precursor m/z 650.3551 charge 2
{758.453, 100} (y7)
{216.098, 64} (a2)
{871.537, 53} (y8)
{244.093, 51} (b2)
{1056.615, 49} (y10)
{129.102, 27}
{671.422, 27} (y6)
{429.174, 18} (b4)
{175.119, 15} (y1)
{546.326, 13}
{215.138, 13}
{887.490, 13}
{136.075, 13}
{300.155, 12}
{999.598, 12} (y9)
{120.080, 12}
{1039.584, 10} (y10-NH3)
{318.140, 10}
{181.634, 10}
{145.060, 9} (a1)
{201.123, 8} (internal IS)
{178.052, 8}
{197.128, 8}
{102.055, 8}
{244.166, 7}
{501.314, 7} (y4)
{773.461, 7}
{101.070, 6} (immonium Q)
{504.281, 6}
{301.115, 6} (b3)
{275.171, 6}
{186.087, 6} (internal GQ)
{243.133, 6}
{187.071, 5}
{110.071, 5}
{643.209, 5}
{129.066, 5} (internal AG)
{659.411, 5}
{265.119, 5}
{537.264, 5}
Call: [+57.0215]-DAGQISGLNVLR
Estimated probability: 0.40
Alternative assignments: D[+57.0215]AGQISGLNVLR, 0.35
Localization is not certain.
Precursor neutral mass: 1298.696 Da

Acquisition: Sample source (organism): Mus musculus. Peptides were produced with trypsin as the protease. For these measurements the instrument was Orbitrap Eclipse and fragmentation was done by HCD.